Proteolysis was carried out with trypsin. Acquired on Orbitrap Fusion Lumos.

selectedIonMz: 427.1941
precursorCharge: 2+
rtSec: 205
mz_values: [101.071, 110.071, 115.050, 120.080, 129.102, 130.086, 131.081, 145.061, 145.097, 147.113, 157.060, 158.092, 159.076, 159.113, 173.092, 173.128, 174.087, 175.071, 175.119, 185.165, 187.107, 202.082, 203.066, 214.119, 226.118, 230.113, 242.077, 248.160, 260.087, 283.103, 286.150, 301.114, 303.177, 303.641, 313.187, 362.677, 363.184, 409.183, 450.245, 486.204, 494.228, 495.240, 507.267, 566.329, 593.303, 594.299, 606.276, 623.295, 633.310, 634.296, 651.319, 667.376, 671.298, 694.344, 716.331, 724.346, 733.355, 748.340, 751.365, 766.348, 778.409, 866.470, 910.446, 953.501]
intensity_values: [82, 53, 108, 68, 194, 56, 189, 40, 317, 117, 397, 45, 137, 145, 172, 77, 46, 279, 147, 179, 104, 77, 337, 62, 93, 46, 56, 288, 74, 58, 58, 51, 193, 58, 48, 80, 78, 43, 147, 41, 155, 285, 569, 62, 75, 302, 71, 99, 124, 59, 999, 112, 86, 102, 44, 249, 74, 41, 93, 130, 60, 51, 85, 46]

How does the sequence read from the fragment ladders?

The precursor has m/z 427.1941 and charge 2+, which gives a neutral mass of 852.374 Da.

Beginning at water plus a proton (19.018), read the y ions from the C-terminus:
y1 175.119: +156.101 = R
y(n) 303.177: +128.058 = possibly Q, or A + G
y(n) 450.245: +147.068 = F
y(n) 507.267: +57.022 = G
y(n) 594.299: +87.032 = S
y(n) 651.319: +57.020 = G
y(n) 766.348: +115.029 = D
What is left from the last y ion to MH+: 87.03 = S

b-ion ladder, read starting at the N-terminus, from a single proton (1.007):
b2 203.066: +202.059 = possibly A + M, or D + S
b3 260.087: +57.021 = G

Combined: SDGSGF[128.058]R. These steps give only the mass of each gap.

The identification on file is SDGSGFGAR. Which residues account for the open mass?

GA weighs 128.059, for the gap of 128.058.
The peptide's calculated mass is 852.373 Da.

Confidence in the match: high, 99%
Ions assigned: 120.080 [immonium F], 145.061 [internal-GS], 158.092 [y1-NH3], 175.071 [a2], 175.119 [y1], 202.082 [internal-GSG], 203.066 [b2], 242.077 [b3-H2O], 260.087 [b3], 286.150 [y3-NH3], 303.177 [y3], 450.245 [y4], 507.267 [y5], 594.299 [y6], 633.310 [y7-H2O], 634.296 [y7-NH3], 651.319 [y7], 748.340 [y8-H2O], 766.348 [y8]
Likely also present: TGTVMDTK (2+), giving 147.113 [y1], 159.076 [b2], 248.160 [y2], 363.184 [y3], 494.228 [y4], 694.344 [y6], 751.365 [y7]